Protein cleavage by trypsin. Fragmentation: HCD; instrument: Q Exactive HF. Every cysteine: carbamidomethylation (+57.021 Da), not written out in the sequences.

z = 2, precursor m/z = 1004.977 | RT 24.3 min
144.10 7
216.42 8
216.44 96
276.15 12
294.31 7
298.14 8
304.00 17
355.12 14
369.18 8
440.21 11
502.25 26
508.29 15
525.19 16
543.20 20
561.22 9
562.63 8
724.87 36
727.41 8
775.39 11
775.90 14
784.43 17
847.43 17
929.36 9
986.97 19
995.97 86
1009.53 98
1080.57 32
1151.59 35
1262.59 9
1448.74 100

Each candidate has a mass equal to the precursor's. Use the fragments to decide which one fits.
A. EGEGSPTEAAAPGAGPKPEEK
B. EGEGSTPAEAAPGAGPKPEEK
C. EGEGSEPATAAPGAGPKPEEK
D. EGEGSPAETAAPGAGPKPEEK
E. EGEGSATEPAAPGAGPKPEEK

Chosen: B (EGEGSTPAEAAPGAGPKPEEK). Matched fragment ions of the b and y series: 9 for A, 12 for B, 9 for C, 9 for D and 9 for E.

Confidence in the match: confident
Assigned peaks: 276.15 [y2], 355.12 [b4-H2O], 369.18 [int PAEA], 440.21 [int PAEAA], 502.25 [y4], 508.29 [int PGAGPK], 543.20 [b6-H2O], 561.22 [b6], 724.87 [y15 2+], 727.41 [y6], 775.39 [y16 2+], 775.90 [y16 2+ iso1], 784.43 [y7], 847.43 [y18 2+], 995.97 [prec-H2O 2+], 1009.53 [y10], 1080.57 [y11], 1151.59 [y12], 1448.74 [y15]